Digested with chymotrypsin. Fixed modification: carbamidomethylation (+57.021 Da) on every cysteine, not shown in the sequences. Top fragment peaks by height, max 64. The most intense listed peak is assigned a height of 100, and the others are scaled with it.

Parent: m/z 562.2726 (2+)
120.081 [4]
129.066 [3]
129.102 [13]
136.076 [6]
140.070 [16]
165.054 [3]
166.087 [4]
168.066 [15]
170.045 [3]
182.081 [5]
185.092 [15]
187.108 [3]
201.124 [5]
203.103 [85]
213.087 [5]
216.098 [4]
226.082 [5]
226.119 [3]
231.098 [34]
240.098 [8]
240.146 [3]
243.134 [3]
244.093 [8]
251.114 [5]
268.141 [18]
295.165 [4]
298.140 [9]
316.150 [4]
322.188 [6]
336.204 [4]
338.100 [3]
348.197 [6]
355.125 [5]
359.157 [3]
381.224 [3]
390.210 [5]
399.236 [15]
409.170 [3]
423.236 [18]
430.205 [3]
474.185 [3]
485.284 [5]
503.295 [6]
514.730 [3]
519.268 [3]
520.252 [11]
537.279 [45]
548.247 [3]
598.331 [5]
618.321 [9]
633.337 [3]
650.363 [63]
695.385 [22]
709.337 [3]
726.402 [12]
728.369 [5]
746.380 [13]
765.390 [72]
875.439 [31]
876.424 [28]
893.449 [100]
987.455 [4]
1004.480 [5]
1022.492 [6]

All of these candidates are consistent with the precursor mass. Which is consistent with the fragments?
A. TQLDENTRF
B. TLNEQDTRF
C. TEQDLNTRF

The peptide is TEQDLNTRF (C). Number of matched b and y ions: 5 for A, 4 for B and 11 for C.

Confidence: firm, 99%
Fragment ions: 166.087 [y1], 322.188 [y2], 423.236 [y3], 537.279 [y4], 650.363 [y5], 765.390 [y6], 893.449 [y7], 1022.492 [y8], 231.098 [b2], 359.157 [b3], 474.185 [b4], 519.268 [y4-H2O], 520.252 [y4-NH3], 633.337 [y5-NH3], 875.439 [y7-H2O], 876.424 [y7-NH3], 1004.480 [y8-H2O], 213.087 [b2-H2O], 203.103 [a2], 216.098 [internal NT], 244.093 [internal QD], 485.284 [internal LNTR], 120.081 [immonium F]